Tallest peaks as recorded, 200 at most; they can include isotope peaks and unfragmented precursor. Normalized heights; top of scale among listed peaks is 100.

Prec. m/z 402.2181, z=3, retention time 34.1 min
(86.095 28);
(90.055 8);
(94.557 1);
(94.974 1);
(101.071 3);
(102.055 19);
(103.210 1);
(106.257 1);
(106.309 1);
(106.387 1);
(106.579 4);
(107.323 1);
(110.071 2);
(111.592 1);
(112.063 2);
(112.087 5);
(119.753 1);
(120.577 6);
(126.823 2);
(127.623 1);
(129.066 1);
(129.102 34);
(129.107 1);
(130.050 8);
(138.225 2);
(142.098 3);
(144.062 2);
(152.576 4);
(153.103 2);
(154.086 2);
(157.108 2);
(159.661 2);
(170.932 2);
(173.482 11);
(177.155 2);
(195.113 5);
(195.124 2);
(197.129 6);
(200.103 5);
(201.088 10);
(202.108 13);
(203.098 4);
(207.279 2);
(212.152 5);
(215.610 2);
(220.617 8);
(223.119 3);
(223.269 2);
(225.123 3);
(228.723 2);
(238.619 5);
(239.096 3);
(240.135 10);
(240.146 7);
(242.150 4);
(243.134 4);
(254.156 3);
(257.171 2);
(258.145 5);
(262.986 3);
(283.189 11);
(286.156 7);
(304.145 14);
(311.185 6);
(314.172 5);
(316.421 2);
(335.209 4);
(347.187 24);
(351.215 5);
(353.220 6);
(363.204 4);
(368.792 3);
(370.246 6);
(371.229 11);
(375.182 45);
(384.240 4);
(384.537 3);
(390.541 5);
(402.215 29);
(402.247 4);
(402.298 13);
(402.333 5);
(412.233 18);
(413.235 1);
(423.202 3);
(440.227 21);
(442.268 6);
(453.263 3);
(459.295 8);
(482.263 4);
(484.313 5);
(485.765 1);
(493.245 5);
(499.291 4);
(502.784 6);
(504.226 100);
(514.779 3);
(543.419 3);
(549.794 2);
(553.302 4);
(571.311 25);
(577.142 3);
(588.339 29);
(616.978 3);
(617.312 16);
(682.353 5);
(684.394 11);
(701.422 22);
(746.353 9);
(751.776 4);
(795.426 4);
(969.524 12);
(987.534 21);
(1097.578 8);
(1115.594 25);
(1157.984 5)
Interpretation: RM[Oxidation]AELEKLQA [confident]
Mass error: +3.6 ppm | Cleavages seen: 7 of 9 | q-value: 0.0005 | Protein: E3 ubiquitin-protein ligase BRE1B (RNF40, O75150) | Taxon: Homo sapiens | Observed mass: 1203.632 Da
Peaks accounted for: imm L/I (86.095); y1 (90.055); imm Q (101.071); imm E (102.055); imm R-17 (112.087); b2-17^2 (144.062); b2^2 (152.576); y2-18 (200.103); y2-17 (201.088); internal EL-18 (225.123); internal EK-18 (240.135); b2-64 (240.146); internal LQ (242.150); internal EL (243.134); internal EK (258.145); y5-17^2 (286.156); b2 (304.145); b3-64 (311.185); y3-17 (314.172); a3 (347.187); y6^2 (351.215); internal LEK-18 (353.220); internal KLQ (370.246); internal LEK (371.229); b3 (375.182); b4-64 (440.227); y4-17 (442.268); y4 (459.295); internal LEKL (484.313); internal EKLQ (499.291); b4 (504.226); y5-17 (571.311); y5 (588.339); b5 (617.312); b6-64 (682.353); y6-17 (684.394); y6 (701.422); b6 (746.353); b8-18 (969.524); b8 (987.534); b9-18 (1097.578); b9 (1115.594)

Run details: The sample was obtained from Homo sapiens. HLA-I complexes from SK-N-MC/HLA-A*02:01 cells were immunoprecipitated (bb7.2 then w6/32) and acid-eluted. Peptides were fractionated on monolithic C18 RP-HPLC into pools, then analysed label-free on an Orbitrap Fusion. No enzymatic digestion preceded the measurement of these peptides. The instrument was Orbitrap Fusion.